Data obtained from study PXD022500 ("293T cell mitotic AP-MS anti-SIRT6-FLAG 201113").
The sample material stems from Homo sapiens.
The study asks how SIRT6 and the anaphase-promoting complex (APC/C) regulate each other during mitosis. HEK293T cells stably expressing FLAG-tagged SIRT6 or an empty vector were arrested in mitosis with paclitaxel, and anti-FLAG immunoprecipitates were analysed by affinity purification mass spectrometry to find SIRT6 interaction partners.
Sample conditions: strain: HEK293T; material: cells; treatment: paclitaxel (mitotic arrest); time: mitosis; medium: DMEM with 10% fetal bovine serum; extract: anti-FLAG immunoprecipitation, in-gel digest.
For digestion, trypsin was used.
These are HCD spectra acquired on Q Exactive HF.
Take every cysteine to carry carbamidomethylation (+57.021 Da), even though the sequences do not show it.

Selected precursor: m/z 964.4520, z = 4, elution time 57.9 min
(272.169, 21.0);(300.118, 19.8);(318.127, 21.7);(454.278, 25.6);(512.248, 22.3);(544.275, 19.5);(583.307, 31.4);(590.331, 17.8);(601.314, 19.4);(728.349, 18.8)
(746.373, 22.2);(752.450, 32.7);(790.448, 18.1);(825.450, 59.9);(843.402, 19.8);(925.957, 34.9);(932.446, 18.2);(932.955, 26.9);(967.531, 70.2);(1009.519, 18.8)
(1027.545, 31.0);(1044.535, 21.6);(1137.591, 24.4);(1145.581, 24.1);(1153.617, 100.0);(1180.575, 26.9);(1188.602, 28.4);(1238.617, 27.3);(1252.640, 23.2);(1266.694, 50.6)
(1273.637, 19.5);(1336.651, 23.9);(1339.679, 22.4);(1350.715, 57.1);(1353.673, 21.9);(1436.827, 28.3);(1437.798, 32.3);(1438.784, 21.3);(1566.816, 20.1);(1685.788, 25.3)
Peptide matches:
#1 TDTLGLSCGVGSGNCSNSSSSNFEGLLWSQGQLHGLK [90%]
Calculated monoisotopic mass: 3853.7636 Da | Precursor mass error: +4.0 ppm | Intensity explained: 38% | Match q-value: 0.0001 | Protein match: Ribosomal biogenesis protein LAS1L (LAS1L, Q9Y4W2) | Position in protein: 692-728 | Protein's organism: Homo sapiens | Order taken from the database: T1-T3, L4-L6, S7-C15, S16-S18, S19-E24, G25-L26, S29-Q30, G31-L33, H34-K37
Matched peaks: b3-H2O (300.118), b3 (318.127), y4 (454.278), b6-H2O (583.307), b6 (601.314), y7 (752.450), y9 (967.531), y19++ (1044.535), y10 (1153.617), y22++ (1188.602), y11 (1266.694), y13 (1436.827)